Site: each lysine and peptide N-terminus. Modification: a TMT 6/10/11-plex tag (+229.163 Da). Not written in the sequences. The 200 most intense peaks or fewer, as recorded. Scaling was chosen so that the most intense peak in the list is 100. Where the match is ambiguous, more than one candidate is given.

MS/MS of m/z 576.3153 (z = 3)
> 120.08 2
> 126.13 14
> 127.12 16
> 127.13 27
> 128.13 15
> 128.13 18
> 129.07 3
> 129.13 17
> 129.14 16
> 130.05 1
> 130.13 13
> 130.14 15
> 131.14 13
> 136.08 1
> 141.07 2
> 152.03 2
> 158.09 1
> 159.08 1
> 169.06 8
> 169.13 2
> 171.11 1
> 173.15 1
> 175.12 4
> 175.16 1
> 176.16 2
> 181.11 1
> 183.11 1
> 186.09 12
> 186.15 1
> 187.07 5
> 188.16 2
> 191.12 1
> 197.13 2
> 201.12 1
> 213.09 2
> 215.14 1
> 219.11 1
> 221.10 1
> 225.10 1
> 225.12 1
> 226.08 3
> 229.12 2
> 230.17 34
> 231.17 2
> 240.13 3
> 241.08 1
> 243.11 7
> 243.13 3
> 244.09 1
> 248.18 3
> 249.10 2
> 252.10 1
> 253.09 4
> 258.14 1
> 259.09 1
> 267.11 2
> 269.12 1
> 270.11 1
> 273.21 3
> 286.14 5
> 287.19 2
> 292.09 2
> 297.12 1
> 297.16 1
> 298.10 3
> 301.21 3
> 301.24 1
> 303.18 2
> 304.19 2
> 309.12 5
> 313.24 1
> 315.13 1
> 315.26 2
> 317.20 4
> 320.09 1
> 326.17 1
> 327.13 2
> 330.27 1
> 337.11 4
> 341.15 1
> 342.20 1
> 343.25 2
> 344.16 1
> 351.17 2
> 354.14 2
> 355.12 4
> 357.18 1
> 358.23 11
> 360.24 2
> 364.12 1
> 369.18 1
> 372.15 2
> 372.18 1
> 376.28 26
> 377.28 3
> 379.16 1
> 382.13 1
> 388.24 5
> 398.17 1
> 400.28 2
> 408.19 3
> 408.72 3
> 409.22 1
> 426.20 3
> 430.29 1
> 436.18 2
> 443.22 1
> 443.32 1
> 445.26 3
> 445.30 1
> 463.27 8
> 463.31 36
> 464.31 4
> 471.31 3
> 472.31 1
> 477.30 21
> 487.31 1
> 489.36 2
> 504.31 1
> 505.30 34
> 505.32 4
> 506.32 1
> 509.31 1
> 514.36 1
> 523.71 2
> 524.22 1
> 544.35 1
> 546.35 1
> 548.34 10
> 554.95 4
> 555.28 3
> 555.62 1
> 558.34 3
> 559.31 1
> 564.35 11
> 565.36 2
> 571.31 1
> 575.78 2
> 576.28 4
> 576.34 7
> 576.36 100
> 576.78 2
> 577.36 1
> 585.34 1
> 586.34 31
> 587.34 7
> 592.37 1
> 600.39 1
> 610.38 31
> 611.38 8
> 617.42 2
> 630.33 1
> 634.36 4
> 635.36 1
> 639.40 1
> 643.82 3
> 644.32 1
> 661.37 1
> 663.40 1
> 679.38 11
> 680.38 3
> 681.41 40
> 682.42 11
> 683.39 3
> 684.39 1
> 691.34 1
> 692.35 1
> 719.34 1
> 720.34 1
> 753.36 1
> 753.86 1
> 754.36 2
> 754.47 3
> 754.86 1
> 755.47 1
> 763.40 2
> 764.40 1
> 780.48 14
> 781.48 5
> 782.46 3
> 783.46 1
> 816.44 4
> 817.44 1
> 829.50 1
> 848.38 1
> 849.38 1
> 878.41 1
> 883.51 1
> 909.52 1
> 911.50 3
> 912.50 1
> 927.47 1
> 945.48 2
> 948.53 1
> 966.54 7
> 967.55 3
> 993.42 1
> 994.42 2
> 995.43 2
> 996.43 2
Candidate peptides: {"IGADPVEHDTSK": "99%"}
Molecular formula: C69[13C]8H125N17[15N]2O25 | Calculated monoisotopic mass: 1725.9303 Da | Share of listed intensity explained: 41% | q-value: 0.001 | From protein: Papilin (Ppn, Q868Z9) | Protein positions: 2059-2070 | Order taken from the database: none
Identified fragments:
376.28 → y_1+
463.31 → y_2+
564.35 → y_3+
679.38 → y_4+
816.44 → y_5+
408.72 → y_5++
945.48 → y_6+
571.31 → y_8++
443.22 → y_10+++
343.25 → b_1+
400.28 → b_2+
471.31 → b_3+
586.34 → b_4+
683.39 → b_5+
782.46 → b_6+
911.50 → b_7+
445.30 → y_2-H2O+
546.35 → y_3-H2O+
661.37 → y_4-H2O+
927.47 → y_6-H2O+
315.26 → a_1+
443.32 → a_3+
558.34 → a_4+
754.47 → a_6+
883.51 → a_7+
244.09 → internal GAD
326.17 → internal PVE
341.15 → internal GADP
354.14 → internal HDT
364.12 → internal EHD-H2O
382.13 → internal EHD
230.17 → cleaved tag
126.13 → reporter
127.12 → reporter
127.13 → reporter
128.13 → reporter
128.13 → reporter
129.13 → reporter
129.14 → reporter
130.13 → reporter
130.14 → reporter
131.14 → reporter
231.17 → cleaved tag M+1
377.28 → y_1+ M+1
409.22 → y_5++ M+1
464.31 → y_2+ M+1
472.31 → b_3+ M+1
565.36 → y_3+ M+1
587.34 → b_4+ M+1
680.38 → y_4+ M+1
684.39 → b_5+ M+1
755.47 → a_6+ M+1
783.46 → b_6+ M+1
817.44 → y_5+ M+1
912.50 → b_7+ M+1

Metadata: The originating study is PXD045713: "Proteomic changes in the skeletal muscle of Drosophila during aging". Species of origin: Drosophila melanogaster. Proteins were subjected to digestion with trypsin. Spectra were recorded on Orbitrap Fusion using HCD fragmentation.